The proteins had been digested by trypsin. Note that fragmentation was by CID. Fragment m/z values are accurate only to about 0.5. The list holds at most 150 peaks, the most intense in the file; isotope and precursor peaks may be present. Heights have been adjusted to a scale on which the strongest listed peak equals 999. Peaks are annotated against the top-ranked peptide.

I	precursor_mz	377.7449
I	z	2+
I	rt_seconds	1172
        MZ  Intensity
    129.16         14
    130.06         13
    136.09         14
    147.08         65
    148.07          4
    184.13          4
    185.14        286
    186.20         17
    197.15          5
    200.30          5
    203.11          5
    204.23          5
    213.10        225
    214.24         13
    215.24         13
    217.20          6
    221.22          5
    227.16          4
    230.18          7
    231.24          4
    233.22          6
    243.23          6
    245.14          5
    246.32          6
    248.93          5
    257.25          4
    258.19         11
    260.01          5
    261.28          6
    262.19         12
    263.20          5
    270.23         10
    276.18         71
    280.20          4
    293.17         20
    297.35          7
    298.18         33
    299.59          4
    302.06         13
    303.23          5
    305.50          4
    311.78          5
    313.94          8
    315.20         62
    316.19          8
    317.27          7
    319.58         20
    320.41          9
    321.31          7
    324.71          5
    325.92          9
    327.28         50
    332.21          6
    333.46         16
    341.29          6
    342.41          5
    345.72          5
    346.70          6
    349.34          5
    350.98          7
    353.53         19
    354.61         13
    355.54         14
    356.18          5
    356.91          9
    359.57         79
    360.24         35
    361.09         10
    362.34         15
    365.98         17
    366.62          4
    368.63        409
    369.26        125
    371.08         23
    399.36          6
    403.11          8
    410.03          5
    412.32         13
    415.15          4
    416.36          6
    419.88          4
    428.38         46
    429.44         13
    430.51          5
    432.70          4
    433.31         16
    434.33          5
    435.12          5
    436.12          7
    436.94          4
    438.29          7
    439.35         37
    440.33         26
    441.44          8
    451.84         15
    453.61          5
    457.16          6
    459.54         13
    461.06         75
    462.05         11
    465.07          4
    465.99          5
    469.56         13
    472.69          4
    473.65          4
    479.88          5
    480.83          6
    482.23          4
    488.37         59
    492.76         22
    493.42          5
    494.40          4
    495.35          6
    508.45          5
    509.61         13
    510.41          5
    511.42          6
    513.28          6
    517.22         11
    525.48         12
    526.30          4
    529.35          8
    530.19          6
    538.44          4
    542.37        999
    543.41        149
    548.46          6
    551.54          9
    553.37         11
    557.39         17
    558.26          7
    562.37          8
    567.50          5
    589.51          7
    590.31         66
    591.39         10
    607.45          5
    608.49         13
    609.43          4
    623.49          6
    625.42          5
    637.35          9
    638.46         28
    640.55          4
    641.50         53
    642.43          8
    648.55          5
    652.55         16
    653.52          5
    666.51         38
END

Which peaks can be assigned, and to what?
y1 147.08, a2 185.14, b2 213.10, y3-NH3 298.18, y3 315.20, b3 327.28, precursor-H2O++ 368.63, y4 428.38, y4 isotope 429.44, b4 440.33, b4 isotope 441.44, y5 542.37, y5 isotope 543.41, b6-H2O 590.31, b6-H2O isotope 591.39, y6 641.50, y6 isotope 642.43

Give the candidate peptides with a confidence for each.
LVNIPAK, probability 98%